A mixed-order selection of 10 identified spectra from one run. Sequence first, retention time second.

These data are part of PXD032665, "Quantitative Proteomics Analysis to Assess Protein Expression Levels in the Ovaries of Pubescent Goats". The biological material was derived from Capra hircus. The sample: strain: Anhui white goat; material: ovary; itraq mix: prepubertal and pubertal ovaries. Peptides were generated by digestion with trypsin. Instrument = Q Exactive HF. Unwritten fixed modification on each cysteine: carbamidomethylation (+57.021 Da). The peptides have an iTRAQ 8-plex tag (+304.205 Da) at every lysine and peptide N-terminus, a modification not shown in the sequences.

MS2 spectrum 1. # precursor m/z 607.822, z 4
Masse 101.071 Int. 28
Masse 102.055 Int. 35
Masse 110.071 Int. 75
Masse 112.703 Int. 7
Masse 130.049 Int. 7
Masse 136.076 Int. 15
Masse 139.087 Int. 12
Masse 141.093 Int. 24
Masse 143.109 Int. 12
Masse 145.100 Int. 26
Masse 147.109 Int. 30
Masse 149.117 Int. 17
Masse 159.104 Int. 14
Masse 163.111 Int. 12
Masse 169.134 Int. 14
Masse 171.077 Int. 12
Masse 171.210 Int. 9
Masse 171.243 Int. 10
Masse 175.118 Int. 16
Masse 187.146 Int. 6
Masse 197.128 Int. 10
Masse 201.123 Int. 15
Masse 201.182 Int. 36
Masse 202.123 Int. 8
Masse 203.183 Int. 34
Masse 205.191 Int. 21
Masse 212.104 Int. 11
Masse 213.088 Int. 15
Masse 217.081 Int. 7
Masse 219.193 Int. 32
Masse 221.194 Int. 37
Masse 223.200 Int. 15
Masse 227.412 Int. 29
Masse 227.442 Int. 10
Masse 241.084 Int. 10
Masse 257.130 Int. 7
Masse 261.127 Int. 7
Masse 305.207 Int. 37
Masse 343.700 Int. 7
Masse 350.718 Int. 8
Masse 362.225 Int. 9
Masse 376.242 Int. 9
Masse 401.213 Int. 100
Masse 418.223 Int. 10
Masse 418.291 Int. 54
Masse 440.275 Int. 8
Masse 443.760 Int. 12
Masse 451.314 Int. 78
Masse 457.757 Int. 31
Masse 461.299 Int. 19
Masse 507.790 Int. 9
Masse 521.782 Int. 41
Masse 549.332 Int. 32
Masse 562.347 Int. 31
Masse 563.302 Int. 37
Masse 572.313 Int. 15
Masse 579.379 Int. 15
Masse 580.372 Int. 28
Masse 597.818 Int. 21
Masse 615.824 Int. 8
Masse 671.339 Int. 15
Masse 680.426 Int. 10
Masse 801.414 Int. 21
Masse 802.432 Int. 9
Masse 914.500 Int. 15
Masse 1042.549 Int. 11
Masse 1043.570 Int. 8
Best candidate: IMHDIQTSEEM(+15.99)LTQK, probability 99%
Labelled peaks:
101.071 Imm-Q
102.055 Imm-E
110.071 Imm-H
217.081 int(SE)
261.127 int(M(+15.99)L)
343.700 b3++
401.213 b4++
418.291 b1+
451.314 y1+
457.757 b5++
521.782 b6++
549.332 b2+
562.347 y2-NH3+
563.302 b7-H2O++
572.313 b7++
579.379 y2+
615.824 b8++
671.339 b9-H2O++
680.426 y3+
801.414 b4+
914.500 b5+
1042.549 b6+
Retention time: 45.8 min

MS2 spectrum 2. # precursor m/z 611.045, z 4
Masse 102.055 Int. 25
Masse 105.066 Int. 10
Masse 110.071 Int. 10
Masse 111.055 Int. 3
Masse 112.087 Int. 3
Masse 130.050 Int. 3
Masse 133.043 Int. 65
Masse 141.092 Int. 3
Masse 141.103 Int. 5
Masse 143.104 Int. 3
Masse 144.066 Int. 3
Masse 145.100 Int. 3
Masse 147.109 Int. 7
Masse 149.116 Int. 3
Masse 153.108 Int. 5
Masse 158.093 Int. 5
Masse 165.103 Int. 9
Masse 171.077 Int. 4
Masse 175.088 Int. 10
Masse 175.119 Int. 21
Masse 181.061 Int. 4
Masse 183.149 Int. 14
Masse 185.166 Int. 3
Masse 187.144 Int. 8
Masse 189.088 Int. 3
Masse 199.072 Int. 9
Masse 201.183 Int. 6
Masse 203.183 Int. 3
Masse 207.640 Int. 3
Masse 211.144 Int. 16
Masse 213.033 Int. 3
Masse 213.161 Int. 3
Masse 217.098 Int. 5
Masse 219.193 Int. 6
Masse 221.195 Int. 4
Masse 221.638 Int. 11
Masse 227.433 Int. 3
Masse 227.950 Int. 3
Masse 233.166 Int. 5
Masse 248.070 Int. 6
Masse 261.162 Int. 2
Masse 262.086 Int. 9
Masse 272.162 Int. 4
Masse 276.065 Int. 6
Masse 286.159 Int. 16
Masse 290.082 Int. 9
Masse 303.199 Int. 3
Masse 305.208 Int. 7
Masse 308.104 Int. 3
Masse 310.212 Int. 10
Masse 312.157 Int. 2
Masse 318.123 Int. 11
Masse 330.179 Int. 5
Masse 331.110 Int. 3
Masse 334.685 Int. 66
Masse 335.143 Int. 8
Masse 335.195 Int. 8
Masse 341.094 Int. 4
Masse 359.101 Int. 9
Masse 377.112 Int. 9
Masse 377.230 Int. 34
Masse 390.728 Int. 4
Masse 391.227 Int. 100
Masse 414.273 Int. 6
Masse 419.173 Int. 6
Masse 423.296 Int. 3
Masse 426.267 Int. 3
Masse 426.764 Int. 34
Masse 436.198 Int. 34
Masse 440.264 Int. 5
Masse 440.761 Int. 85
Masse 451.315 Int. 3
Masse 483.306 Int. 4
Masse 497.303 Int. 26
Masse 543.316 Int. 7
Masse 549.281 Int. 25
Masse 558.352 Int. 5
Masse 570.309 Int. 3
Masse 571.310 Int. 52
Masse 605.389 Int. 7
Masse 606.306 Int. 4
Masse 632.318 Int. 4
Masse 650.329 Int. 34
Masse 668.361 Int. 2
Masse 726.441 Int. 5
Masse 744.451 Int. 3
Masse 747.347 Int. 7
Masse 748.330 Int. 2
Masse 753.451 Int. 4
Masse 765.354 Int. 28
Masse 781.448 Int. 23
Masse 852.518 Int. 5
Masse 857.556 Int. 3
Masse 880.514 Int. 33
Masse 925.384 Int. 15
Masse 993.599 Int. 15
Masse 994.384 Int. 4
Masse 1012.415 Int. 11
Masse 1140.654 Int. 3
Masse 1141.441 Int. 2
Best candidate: HEPLVLFCESCDTLTCR, probability 99%
Labelled peaks:
102.055 Imm-E
110.071 Imm-H
112.087 Imm-R-NH3
133.043 Imm-C(cam)
158.093 y1-NH3+
175.119 y1+
183.149 int(PL-CO)
211.144 int(PL)
213.161 int(LV)
221.638 b1++
248.070 int(SC)
262.086 int(TC)
276.065 int(CD)
286.159 b2++
290.082 int(CE)
308.104 int(FC)
310.212 int(PLV)
318.123 y2-NH3+
334.685 b3++
335.143 y2+
359.101 int(CES-H2O)
377.112 int(CES)
391.227 b4++
414.273 a1+
419.173 y3-NH3+
423.296 int(PLVL)
436.198 y3+
440.761 b5++
497.303 b6++
543.316 a2+
549.281 y4+
571.310 b2+
632.318 y5-H2O+
650.329 y5+
668.361 b3+
747.347 y6-H2O+
748.330 y6-NH3+
753.451 a4+
765.354 y6+
781.448 b4+
852.518 a5+
880.514 b5+
925.384 y7+
993.599 b6+
1012.415 y8+
1140.654 b7+
1141.441 y9+
Retention time: 46.2 min

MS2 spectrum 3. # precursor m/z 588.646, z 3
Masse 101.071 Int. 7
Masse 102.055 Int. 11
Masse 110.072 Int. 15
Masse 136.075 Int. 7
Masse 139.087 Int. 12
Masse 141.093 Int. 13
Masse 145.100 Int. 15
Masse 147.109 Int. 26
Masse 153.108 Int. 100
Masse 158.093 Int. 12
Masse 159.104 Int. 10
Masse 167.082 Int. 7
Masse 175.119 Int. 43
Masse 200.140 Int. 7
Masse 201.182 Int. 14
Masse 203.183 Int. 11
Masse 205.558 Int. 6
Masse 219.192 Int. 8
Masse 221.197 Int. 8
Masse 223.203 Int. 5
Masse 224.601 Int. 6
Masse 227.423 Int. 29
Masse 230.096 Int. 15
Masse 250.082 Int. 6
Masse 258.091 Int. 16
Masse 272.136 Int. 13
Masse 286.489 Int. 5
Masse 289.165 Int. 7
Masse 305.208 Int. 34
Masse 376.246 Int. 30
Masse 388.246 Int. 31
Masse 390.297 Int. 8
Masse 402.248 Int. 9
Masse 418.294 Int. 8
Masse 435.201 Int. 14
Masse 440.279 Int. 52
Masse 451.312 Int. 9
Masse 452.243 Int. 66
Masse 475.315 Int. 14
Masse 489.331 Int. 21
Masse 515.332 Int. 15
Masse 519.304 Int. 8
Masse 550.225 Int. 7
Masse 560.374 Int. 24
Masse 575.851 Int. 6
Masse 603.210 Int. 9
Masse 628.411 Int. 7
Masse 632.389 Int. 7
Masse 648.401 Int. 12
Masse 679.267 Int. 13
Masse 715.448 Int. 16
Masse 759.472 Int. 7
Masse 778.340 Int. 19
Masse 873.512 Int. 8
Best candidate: ALAAQNIVEDMER, probability 99%
Labelled peaks:
101.071 Imm-Q
102.055 Imm-E
158.093 y1-NH3+
175.119 y1+
376.246 b1+
435.201 y3+
489.331 b2+
550.225 y4+
560.374 b3+
679.267 y5+
759.472 b5+
778.340 y6+
873.512 b6+
Retention time: 50.7 min

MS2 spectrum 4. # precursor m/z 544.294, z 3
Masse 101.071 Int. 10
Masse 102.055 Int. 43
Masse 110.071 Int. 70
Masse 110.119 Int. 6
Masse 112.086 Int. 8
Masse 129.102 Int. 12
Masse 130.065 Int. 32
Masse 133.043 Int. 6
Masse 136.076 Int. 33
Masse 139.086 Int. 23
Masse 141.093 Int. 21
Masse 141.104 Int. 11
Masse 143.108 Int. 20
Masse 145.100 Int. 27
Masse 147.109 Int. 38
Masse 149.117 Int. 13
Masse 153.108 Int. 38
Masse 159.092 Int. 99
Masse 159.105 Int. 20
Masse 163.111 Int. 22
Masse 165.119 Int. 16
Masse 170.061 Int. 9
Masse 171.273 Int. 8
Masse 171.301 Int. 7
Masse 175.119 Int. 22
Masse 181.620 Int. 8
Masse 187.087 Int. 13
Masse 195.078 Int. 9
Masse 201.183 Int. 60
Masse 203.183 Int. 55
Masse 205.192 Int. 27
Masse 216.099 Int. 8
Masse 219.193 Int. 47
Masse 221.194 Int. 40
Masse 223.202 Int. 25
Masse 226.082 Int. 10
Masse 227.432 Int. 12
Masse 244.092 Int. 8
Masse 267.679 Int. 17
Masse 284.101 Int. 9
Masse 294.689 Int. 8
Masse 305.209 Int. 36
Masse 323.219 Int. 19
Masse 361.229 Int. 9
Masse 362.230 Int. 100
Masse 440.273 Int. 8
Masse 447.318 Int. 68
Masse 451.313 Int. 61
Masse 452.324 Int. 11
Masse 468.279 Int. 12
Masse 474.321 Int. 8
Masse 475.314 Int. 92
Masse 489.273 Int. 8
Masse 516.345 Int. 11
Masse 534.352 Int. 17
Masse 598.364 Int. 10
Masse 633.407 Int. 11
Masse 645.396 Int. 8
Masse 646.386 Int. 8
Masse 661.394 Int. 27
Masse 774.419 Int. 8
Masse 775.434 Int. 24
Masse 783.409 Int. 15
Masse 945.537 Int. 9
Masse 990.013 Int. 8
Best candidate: GLWNEEM(+15.99)K, probability 99%
Labelled peaks:
102.055 Imm-E
159.092 Imm-W
305.209 intact tag
362.230 b1+
447.318 a2+
451.313 y1+
475.314 b2+
534.352 y2-CH4SO+
633.407 a3+
661.394 b3+
775.434 b4+
Retention time: 34.4 min

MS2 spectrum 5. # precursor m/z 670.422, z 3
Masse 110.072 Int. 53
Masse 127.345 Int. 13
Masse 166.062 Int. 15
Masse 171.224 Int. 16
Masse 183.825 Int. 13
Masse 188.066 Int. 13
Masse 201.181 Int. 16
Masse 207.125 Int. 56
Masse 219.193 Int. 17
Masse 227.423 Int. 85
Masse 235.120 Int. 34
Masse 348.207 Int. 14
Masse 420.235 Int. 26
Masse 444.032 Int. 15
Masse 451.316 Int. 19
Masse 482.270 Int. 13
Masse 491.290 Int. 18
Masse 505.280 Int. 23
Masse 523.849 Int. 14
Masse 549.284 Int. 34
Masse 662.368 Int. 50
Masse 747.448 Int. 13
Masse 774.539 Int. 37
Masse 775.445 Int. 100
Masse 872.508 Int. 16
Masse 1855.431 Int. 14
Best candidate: DELLPHILPLLK, probability 99%
Labelled peaks:
110.072 Imm-H
207.125 int(PH-CO)
235.120 int(PH)
420.235 b1+
451.316 y1+
505.280 b6++
549.284 b2+
662.368 b3+
774.539 y4+
775.445 b4+
872.508 b5+
Retention time: 57.1 min

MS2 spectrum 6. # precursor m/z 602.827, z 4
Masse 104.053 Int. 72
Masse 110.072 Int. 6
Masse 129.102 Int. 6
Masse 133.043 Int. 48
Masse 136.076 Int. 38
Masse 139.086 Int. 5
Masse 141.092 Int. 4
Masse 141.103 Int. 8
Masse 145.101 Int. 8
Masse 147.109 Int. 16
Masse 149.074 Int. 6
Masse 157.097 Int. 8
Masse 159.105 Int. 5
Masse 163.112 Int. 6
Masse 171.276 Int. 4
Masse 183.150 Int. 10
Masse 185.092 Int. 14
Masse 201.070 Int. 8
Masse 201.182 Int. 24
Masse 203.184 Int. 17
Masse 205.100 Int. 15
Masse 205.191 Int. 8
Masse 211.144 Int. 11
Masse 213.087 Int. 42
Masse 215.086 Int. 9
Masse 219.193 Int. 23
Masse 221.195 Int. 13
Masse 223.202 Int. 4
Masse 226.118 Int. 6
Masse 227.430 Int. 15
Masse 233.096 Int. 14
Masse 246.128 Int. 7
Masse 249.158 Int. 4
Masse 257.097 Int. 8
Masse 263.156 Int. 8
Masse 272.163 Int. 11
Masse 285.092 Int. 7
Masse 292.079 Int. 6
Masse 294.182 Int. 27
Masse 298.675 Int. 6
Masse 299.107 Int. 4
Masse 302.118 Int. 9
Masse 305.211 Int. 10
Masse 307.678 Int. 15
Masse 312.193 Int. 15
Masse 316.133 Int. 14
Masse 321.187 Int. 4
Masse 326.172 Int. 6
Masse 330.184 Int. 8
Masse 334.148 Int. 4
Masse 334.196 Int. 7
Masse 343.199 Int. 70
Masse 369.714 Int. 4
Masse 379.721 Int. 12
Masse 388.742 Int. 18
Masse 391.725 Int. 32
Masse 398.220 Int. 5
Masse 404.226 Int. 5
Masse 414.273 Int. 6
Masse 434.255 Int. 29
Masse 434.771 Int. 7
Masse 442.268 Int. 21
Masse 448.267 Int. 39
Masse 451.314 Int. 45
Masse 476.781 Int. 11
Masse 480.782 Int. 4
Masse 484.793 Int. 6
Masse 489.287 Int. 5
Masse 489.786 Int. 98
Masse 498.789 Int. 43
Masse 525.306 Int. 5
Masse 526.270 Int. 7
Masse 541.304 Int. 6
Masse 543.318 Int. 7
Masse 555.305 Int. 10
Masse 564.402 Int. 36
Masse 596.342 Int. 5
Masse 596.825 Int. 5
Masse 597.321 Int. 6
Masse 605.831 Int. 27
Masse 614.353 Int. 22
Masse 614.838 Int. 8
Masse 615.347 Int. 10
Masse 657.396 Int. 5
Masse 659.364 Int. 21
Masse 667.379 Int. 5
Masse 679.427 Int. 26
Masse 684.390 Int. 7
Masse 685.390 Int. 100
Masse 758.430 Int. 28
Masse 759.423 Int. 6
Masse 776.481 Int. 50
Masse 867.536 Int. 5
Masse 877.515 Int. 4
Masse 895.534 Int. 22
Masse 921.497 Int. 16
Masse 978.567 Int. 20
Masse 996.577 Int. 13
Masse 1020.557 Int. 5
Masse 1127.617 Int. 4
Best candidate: HTAAPLTMTMCLPDLK, probability 99%
Labelled peaks:
104.053 Imm-M
110.072 Imm-H
133.043 Imm-C(cam)
183.150 int(PL-CO)
185.092 int(PD-CO)
205.100 int(TM-CO)
211.144 int(PL)
213.087 int(PD)
215.086 int(TM-H2O)
233.096 int(TM)
263.156 b2-H2O++
272.163 b2++
292.079 int(MC)
294.182 int(PLT-H2O)
298.675 b3-H2O++
305.211 intact tag
307.678 b3++
312.193 int(PLT)
326.172 int(LPD)
334.196 b4-H2O++
343.199 b4++
388.742 y4++
391.725 b5++
414.273 a1+
442.268 b1+
448.267 b6++
451.314 y1+
489.786 b7-H2O++
498.789 b7++
525.306 y6++
543.318 b2+
555.305 b8-H2O++
564.402 y2+
596.342 b3-H2O+
605.831 b9-H2O++
614.353 b3+
614.838 b9++
657.396 a4+
667.379 b4-H2O+
679.427 y3+
685.390 b4+
776.481 y4+
867.536 a6+
877.515 b6-H2O+
895.534 b6+
978.567 b7-H2O+
996.577 b7+
1127.617 b8+
Retention time: 49.7 min

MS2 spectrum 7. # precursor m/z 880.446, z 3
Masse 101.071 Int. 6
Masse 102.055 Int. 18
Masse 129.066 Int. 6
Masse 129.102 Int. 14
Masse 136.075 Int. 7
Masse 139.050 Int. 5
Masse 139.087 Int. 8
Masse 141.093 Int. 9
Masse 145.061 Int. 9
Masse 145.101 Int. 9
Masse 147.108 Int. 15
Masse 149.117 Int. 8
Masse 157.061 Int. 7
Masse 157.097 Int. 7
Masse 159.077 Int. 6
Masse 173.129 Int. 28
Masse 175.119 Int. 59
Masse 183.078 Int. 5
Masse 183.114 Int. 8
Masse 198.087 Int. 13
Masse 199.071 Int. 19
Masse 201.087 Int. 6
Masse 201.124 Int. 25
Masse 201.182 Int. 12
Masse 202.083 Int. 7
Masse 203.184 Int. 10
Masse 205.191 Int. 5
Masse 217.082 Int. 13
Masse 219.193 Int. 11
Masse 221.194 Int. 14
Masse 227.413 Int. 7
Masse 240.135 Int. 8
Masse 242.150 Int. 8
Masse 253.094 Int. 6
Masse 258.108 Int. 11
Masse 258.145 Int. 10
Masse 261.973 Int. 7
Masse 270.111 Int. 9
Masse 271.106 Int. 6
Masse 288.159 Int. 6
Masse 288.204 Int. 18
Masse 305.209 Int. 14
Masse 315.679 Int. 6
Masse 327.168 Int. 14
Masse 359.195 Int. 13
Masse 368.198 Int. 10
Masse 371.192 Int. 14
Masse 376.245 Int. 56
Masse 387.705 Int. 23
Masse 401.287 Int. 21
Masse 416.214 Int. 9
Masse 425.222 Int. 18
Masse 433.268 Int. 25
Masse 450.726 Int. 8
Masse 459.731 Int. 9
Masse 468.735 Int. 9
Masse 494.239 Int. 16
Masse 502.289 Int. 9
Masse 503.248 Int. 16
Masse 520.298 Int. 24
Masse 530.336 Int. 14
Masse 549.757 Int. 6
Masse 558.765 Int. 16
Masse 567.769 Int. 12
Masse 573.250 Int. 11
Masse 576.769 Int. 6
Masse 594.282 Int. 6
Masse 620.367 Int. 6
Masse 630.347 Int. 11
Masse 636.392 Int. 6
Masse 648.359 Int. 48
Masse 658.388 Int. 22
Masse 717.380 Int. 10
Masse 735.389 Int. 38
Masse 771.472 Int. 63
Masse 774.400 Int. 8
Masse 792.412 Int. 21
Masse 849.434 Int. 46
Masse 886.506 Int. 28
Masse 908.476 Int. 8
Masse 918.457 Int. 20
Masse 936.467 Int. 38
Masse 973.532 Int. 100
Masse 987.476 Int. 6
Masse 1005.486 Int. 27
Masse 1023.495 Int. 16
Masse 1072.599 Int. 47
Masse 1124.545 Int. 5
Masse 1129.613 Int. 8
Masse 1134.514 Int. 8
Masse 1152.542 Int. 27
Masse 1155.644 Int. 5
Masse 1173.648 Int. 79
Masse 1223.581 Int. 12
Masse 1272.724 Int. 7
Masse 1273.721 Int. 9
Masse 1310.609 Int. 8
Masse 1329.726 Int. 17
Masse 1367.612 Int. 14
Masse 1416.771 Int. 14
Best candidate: AGSQSGGSSEASGVTVSDIQELIR, probability 99%
Labelled peaks:
101.071 Imm-Q
102.055 Imm-E
129.102 int(GV-CO)
145.061 int(GS)
157.097 int(GV)
159.077 int(AS)
173.129 int(VT-CO)
175.119 y1+
183.078 int(EA-H2O)
183.114 int(VT-H2O)
199.071 int(SE-H2O)
201.087 int(EA)
201.124 int(VT)
202.083 int(SGG)
217.082 int(SE)
240.135 int(GVT-H2O)
242.150 int(IQ)
258.108 int(QE)
258.145 int(GVT)
288.204 y2+
371.192 int(IQE)
376.245 b1+
401.287 y3+
433.268 b2+
502.289 b3-H2O+
520.298 b3+
530.336 y4+
620.367 a4+
630.347 b4-H2O+
648.359 b4+
658.388 y5+
717.380 b5-H2O+
735.389 b5+
771.472 y6+
774.400 b6-H2O+
792.412 b6+
849.434 b7+
886.506 y7+
908.476 a8+
918.457 b8-H2O+
936.467 b8+
973.532 y8+
987.476 y20-H2O++
1005.486 b9-H2O+
1023.495 b9+
1072.599 y9+
1124.545 a10+
1134.514 b10-H2O+
1152.542 b10+
1155.644 y10-H2O+
1173.648 y10+
1223.581 b11+
1272.724 y11+
1273.721 y11+ 13C
1310.609 b12+
1329.726 y12+
1367.612 b13+
1416.771 y13+
Retention time: 51.1 min

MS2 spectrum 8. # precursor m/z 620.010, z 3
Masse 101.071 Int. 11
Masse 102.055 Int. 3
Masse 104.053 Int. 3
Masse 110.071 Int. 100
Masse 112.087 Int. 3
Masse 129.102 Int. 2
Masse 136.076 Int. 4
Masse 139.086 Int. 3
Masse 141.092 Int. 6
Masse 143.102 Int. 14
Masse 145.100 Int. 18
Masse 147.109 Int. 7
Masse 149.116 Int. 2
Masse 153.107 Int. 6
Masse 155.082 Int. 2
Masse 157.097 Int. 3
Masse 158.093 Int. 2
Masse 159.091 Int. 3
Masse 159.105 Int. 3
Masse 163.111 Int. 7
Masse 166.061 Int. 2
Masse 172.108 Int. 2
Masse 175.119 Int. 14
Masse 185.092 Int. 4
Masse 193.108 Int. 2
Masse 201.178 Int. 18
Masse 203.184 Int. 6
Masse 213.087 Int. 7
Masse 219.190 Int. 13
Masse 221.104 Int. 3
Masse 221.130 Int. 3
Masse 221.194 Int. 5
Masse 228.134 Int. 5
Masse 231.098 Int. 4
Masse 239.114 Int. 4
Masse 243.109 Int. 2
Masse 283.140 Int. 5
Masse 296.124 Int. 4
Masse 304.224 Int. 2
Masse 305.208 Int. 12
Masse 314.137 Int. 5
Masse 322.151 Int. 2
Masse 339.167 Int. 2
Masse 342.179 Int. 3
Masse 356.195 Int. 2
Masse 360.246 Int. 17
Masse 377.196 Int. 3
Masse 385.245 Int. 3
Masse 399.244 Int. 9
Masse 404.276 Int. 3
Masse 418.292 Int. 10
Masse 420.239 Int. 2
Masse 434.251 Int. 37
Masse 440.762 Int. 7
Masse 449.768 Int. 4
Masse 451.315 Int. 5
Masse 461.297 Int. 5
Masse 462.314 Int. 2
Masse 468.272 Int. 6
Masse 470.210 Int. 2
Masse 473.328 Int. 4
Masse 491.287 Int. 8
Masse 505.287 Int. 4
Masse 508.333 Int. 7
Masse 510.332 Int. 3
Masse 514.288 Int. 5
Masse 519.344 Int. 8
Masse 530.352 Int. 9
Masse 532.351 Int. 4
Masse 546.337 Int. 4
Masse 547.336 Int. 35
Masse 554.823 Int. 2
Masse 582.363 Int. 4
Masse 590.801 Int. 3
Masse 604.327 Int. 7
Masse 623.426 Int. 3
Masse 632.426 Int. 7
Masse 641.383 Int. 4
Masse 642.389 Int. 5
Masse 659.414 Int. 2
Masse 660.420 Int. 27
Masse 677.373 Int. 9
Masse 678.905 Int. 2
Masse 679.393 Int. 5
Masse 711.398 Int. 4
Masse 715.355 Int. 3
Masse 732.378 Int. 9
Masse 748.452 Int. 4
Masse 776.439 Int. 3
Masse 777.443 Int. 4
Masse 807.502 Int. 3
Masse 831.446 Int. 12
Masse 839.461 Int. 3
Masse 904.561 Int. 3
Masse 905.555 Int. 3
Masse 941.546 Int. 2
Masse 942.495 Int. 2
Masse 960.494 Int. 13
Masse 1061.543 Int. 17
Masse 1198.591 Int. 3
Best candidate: ELLHTEVQNLMAR, probability 99%
Labelled peaks:
101.071 Imm-Q
102.055 Imm-E
104.053 Imm-M
110.071 Imm-H
112.087 Imm-R-NH3
158.093 y1-NH3+
175.119 y1+
213.087 int(TE-H2O)
221.104 int(HT-H2O)
228.134 int(VQ)
231.098 int(TE)
239.114 int(HT)
243.109 int(QN)
342.179 int(VQN)
377.196 y3+
399.244 b4++
434.251 b1+
440.762 b5-H2O++
449.768 b5++
505.287 b6-H2O++
514.288 b6++
519.344 a2+
547.336 b2+
554.823 b7-H2O++
590.801 y10-H2O++
604.327 y5+
632.426 a3+
660.420 b3+
715.355 y6-NH3+
732.378 y6+
831.446 y7+
942.495 y8-H2O+
960.494 y8+
1061.543 y9+
1198.591 y10+
Retention time: 45.2 min

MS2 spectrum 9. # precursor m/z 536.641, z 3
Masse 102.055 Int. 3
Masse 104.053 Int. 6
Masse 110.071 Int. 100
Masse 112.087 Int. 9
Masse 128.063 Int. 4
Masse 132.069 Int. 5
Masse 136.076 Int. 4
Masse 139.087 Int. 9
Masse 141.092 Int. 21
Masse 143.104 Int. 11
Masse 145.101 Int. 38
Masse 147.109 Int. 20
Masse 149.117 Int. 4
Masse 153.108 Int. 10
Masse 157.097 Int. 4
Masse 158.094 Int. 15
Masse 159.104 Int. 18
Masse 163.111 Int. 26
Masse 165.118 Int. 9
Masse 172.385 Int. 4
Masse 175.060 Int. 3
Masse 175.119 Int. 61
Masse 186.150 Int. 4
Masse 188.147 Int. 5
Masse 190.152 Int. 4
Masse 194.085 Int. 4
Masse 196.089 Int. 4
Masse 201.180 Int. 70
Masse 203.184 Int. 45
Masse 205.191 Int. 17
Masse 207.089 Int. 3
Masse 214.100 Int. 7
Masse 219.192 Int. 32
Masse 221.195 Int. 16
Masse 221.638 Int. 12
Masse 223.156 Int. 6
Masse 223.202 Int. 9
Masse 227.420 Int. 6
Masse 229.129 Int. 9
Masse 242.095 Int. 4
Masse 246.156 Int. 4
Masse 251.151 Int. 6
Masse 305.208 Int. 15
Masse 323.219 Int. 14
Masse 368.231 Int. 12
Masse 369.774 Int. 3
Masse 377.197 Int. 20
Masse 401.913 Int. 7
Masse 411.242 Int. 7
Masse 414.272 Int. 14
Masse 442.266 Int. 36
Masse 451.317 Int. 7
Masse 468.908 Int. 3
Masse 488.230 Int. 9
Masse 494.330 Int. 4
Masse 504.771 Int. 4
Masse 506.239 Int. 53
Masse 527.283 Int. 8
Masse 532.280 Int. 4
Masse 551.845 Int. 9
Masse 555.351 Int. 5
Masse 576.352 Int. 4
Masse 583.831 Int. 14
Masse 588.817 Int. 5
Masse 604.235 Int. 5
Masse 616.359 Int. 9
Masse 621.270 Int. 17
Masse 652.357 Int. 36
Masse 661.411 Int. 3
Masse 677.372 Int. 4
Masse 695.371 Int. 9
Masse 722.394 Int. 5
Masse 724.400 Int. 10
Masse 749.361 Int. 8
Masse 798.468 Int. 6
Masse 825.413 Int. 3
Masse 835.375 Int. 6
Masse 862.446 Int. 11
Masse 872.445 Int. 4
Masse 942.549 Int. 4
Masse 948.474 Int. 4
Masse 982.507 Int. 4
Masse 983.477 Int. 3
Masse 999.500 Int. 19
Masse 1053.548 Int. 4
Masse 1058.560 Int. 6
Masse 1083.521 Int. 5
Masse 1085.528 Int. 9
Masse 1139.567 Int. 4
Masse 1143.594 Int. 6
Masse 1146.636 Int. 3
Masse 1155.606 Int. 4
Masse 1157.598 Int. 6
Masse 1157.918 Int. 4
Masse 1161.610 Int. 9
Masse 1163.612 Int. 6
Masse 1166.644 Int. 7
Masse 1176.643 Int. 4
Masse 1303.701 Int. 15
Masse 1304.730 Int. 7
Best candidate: HLKDEMAR, probability 99%
Labelled peaks:
102.055 Imm-E
104.053 Imm-M
110.071 Imm-H
112.087 Imm-R-NH3
158.094 y1-NH3+
175.119 y1+
221.638 b1++
229.129 y2-NH3+
246.156 y2+
377.197 y3+
414.272 a1+
442.266 b1+
488.230 y4-H2O+
494.330 b3++
506.239 y4+
527.283 y6++
551.845 b4++
555.351 b2+
583.831 y7++
604.235 y5-NH3+
616.359 b5++
621.270 y5+
677.372 int(KDE)
1053.548 y6+
1166.644 y7+
Retention time: 23.4 min

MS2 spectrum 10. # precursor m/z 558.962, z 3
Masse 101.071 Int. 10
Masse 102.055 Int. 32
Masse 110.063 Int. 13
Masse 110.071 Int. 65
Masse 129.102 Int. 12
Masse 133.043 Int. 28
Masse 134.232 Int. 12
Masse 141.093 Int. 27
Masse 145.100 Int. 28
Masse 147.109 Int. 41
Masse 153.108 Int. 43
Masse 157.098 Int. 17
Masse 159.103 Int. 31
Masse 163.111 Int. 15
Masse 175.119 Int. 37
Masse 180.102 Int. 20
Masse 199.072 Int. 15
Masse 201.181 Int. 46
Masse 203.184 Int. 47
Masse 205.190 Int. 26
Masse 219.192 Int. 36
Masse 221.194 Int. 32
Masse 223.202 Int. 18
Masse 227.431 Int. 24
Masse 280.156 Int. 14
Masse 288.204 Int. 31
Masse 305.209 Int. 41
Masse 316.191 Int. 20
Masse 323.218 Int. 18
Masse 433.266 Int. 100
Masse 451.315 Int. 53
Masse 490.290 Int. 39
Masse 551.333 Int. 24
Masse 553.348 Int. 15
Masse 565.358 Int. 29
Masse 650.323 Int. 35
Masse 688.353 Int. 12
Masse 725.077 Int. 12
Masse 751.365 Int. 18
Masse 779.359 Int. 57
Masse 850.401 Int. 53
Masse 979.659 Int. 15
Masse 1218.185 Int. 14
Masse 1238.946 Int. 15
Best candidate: QGCEALM(+15.99)NK, probability 99%
Labelled peaks:
101.071 Imm-Q
102.055 Imm-E
133.043 Imm-C(cam)
305.209 intact tag
433.266 b1+
451.315 y1+
490.290 b2+
565.358 y2+
650.323 b3+
751.365 a4+
779.359 b4+
850.401 b5+
Retention time: 25.2 min